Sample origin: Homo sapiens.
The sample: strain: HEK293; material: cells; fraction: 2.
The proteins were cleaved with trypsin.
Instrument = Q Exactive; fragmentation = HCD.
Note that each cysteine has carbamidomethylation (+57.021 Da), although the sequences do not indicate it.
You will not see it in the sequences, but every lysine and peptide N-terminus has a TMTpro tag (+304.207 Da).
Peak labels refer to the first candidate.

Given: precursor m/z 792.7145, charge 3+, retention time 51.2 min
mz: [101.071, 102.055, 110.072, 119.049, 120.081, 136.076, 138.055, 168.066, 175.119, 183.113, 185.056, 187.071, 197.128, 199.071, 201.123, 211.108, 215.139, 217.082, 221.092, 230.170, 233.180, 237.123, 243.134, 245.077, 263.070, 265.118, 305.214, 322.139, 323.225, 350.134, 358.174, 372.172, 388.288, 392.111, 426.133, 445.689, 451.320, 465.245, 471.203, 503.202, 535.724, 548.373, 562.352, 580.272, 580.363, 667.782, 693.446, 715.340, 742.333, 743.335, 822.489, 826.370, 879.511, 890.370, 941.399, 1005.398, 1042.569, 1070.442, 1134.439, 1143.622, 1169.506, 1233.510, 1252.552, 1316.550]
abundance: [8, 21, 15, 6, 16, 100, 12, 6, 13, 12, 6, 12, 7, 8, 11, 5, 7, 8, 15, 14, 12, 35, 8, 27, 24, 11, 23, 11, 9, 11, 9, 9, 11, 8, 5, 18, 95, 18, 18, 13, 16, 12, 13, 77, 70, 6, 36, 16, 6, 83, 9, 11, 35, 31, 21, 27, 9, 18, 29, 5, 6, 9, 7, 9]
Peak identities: y1 451.320, y2 580.363, y3 693.446, y4 822.489, y5 879.511, y6 1042.569, y7 1143.622, b1 465.245, b2 580.272, b3 743.335, b4 890.370, b5 1005.398, b6 1134.439, b7 1233.510, y2-H2O 562.352, b4-CH4SO 826.370, b5-CH4SO 941.399, b6-CH4SO 1070.442, b7-CH4SO 1169.506, b8-H2O 1316.550, a3 715.340, internal VT-H2O 183.113, internal GE 187.071, internal VT 201.123, internal EL-CO 215.139, internal DE-CO 217.082, internal YG 221.092, internal TY-CO 237.123, internal EL 243.134, internal DE 245.077, internal M[Oxidation]D 263.070, internal TY 265.118, internal TYG 322.139, internal YGE 350.134, internal M[Oxidation]DE 392.111, internal DYM[Oxidation] 426.133, imm(E) 102.055, imm(Y) 136.076, tag ion 305.214
Proposed peptides:
1) CDYM[Oxidation]DEVTYGELEK, 99%
Mods: oxidation on M4
Formula: C90[13C]14H160N18[15N]4O36S2
Backbone bonds with an ion: 13 of 13
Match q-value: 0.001
Species: Homo sapiens
Observed mass: 2375.122 Da
Stretches of unproven order: none